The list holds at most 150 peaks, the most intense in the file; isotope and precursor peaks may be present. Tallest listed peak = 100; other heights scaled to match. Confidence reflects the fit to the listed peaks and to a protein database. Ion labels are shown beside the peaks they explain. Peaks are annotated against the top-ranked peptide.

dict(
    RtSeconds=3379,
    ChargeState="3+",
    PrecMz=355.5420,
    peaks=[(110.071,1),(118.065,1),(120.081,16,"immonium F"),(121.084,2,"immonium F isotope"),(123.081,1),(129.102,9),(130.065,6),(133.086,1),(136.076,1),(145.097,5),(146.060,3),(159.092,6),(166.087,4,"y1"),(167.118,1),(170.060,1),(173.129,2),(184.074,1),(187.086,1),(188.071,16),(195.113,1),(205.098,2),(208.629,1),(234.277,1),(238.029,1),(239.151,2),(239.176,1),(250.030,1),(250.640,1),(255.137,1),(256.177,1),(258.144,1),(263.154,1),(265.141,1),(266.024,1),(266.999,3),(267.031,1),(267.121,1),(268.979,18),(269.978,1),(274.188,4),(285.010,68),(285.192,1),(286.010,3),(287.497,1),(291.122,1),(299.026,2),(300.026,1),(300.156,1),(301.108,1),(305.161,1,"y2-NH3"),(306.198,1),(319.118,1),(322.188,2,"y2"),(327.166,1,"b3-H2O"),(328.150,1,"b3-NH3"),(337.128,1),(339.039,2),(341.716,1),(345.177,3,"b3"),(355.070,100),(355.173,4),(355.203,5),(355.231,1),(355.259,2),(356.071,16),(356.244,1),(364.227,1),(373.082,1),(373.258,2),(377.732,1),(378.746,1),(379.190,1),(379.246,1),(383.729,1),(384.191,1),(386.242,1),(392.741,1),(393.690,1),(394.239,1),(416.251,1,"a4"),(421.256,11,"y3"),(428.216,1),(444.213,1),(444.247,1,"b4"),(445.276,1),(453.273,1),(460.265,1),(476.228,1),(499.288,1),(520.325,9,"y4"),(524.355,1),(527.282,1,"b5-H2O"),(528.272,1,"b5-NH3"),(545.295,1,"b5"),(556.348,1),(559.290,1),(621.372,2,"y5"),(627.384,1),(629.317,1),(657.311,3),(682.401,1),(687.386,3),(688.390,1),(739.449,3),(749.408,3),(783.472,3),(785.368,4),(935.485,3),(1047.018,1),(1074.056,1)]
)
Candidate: KTDVTVVRF
Probability: 0.99
Modifications: none
Chemical formula: C48H81N13O14
Monoisotopic mass: 1063.6026 Da
Share of listed intensity explained: 14%
Protein match: Mitogen-activated protein kinase kinase kinase 5 (MAP3K5, Q99683)
Location: 551-559
Species: Homo sapiens
Observed mass: 1063.604 Da

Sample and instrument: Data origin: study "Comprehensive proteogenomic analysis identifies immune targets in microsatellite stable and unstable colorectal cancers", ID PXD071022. Source organism: Homo sapiens. Experimental condition: material: primary tumor tissue (colon); clinical group: colorectal adenocarcinoma; extract: HLA class I peptides (W6/32 immunoprecipitation). No enzymatic digestion preceded the measurement of these peptides. Instrument | Orbitrap Ascend.